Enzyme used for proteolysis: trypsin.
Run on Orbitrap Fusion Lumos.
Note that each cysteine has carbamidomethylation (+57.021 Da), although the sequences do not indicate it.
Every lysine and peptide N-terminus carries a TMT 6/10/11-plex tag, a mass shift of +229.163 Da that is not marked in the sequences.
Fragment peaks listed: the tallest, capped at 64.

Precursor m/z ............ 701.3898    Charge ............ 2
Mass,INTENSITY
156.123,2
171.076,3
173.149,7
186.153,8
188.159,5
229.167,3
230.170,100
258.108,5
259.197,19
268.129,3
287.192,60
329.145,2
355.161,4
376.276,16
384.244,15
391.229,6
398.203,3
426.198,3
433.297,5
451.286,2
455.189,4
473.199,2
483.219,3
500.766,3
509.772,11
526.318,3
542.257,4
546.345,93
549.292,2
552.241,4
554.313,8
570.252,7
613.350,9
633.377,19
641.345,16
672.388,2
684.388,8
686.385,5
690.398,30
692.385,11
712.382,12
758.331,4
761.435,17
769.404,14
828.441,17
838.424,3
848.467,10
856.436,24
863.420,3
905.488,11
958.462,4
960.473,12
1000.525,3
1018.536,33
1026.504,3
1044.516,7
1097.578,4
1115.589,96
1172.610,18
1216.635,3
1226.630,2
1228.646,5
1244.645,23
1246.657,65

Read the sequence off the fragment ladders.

Precursor m/z 701.3898, charge 2+, neutral mass 1400.765 Da.

Start at 19.018 (water plus a proton) and follow the y series from the C-terminus:
y1 376.276: +357.258 = K(+229.16)
y2 433.297: +57.021 = G
y3 546.345: +113.048 = P(+15.99)
y4 633.377: +87.032 = S
y5 690.398: +57.021 = G
y6 761.435: +71.037 = A
y7 848.467: +87.032 = S
y8 905.488: +57.021 = G
y9 1018.536: +113.048 = P(+15.99)
y10 1115.589: +97.053 = P
Subtracting the last y ion from MH+: 286.18 = G with the terminal +229.16

b ions: N-terminus first, starting mass one proton (1.007):
b1 287.192: +286.185 = G with the terminal +229.16
b2 384.244: +97.052 = P
b(n) 554.313: +170.069 = residues not identified by this step
b(n) 641.345: +87.032 = S
b(n) 712.382: +71.037 = A
b(n) 769.404: +57.022 = G
b(n) 856.436: +87.032 = S
b(n) 1026.504: +170.068 = residues not identified by this step
From: last b ion; to: whole peptide (MH+ - H2O); difference: 357.26 = K(+229.16)

It matches GPP(ox)GSAGSP(ox)GK, which is 1400.767 Da by calculation.

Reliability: fairly confident, 90%
Identified fragments: 230.17 [cleaved tag] | 1115.59 [y10] | 546.35 [y3] | 287.19 [b1] | 1018.54 [y9] | 690.40 [y5] | 856.44 [b8] | 259.20 [a1] | 633.38 [y4] | 828.44 [a8] | 761.44 [y6] | 376.28 [y1] | 641.35 [b5] | 384.24 [b2] | 769.40 [b7] | 712.38 [b6] | 692.39 [prec-H2O++] | 509.77 [y9++] | 905.49 [y8] | 848.47 [y7] | 613.35 [a5] | 554.31 [b4] | 684.39 [a6] | 433.30 [y2] | 258.11 [internal P(ox)GS] | 1097.58 [y10-H2O] | 355.16 [internal PP(ox)GS] | 838.42 [b8-H2O] | 483.22 [internal PP(ox)GSAG] | 526.32 [a4] | 1026.50 [b10] | 426.20 [internal PP(ox)GSA] | 500.77 [y9-H2O++] | 268.13 [internal PP(ox)G] | 171.08 [internal P(ox)G] | 1000.53 [y9-H2O] | 329.15 [internal P(ox)GSA] | 473.20 [internal P(ox)GSAGS] | 549.29 [y10-H2O++] | 672.39 [y5-H2O]